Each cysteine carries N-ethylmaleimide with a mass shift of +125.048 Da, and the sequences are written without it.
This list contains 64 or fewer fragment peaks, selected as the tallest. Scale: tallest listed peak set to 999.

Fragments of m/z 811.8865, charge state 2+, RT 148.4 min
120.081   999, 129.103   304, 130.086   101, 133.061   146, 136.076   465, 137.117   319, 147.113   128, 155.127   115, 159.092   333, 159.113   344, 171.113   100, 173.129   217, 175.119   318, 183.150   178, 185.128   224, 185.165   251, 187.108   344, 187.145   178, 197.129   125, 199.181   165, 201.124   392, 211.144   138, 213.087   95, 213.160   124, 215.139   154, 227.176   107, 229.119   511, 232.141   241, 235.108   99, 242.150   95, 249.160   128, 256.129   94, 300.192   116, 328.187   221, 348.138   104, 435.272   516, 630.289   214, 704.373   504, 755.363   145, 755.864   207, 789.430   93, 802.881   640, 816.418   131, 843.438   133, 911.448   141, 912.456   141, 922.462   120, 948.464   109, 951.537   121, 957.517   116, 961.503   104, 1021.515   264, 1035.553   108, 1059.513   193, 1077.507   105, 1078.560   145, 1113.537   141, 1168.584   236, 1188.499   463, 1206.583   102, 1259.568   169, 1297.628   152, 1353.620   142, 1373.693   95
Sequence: (ac)-ARFEELCGDLFR
Probability: 70%
Alternative assignments: other, 30%
Peak assignments:
  175.12 y1
  435.27 y3
  948.46 y7
  1077.51 y8
  1353.62 y10
  755.36 y11^2
  1188.50 b9
  802.88 p-H2O^2
  120.08 immonium F
  755.86 y11^2 isotope

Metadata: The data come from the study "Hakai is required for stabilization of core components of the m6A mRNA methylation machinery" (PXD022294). Origin (species): Drosophila melanogaster. Conditions of this sample: strain: S2R+; material: cells; silac mix: Hakai knockdown (heavy) vs lacZ control knockdown (light), forward. Protein cleavage by trypsin. MS instrument: Q Exactive Plus | fragmentation: HCD.